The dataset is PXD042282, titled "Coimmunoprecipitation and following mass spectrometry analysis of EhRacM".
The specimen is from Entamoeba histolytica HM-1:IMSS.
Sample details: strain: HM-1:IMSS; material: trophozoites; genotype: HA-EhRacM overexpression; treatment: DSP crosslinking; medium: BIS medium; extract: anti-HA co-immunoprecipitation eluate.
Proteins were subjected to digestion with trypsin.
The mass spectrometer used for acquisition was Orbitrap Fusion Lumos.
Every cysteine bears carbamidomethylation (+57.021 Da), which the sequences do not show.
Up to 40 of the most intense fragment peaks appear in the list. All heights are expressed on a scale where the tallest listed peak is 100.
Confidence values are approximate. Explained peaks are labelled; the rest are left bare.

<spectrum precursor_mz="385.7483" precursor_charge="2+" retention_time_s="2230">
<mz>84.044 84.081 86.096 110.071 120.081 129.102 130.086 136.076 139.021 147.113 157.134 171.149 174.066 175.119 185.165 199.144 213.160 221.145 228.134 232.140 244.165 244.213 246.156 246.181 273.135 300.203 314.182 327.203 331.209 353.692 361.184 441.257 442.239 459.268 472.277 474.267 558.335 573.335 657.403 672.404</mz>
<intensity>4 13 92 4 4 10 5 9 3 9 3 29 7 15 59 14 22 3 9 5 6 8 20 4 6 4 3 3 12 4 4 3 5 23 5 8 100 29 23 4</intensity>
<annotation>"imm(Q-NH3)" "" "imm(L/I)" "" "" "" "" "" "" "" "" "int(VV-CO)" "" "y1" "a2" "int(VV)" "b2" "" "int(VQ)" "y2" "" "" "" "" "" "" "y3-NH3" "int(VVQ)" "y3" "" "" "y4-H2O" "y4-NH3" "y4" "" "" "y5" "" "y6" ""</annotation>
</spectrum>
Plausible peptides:
1. IVVQVGR (confidence 99%)
Formula: C34H63N11O9; Precursor neutral mass: 769.482 Da; Order not fixed by the main ion series: none